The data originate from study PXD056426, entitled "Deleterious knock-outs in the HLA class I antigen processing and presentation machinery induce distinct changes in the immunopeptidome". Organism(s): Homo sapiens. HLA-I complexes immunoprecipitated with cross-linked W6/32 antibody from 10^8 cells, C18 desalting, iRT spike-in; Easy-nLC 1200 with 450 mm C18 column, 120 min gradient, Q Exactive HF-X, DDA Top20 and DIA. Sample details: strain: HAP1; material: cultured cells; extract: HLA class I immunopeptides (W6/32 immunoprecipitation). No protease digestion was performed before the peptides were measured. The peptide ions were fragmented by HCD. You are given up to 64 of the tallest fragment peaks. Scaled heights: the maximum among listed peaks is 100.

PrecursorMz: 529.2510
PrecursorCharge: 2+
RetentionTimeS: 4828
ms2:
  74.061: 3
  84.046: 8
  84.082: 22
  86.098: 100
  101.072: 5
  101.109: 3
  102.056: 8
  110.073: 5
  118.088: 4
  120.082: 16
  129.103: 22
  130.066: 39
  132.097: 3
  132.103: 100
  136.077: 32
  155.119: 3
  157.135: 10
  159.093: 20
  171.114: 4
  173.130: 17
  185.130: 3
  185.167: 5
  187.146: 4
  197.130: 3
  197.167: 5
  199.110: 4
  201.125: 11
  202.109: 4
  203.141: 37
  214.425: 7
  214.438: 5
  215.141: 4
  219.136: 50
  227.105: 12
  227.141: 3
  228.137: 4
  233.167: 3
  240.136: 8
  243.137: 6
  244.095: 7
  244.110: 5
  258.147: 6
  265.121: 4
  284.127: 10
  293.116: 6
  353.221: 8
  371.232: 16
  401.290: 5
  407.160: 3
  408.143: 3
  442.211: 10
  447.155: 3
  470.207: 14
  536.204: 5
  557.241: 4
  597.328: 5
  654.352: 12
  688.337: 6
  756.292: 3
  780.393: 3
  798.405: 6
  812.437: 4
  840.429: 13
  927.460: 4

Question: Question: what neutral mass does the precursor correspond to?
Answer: Taking the proton mass 1.00728 off the m/z and then multiplying by 2 gives 1056.487 Da.

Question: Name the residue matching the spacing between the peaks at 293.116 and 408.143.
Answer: Here the gap is 115.027, a match for aspartate (D) with its residue mass of 115.027.

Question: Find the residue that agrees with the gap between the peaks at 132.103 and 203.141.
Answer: Taking the difference yields 71.038, in agreement with alanine (A), residue mass 71.037.

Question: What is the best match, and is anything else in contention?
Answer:
* YEDQYGVAL | very high

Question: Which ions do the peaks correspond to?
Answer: 132.103 [y1], 203.141 [y2], 293.116 [b2], 408.143 [b3], 536.204 [b4], 756.292 [b6], 185.130 [y2-H2O], 265.121 [a2], 228.137 [GVA internal], 407.160 [DQY internal], 84.046 [immonium E-H2O], 86.098 [immonium L/I], 101.072 [immonium Q], 102.056 [immonium E], 136.077 [immonium Y]

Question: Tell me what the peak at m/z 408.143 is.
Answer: Peak m/z 408.143 -> b3: the first 3 residues (YED), charge 1+.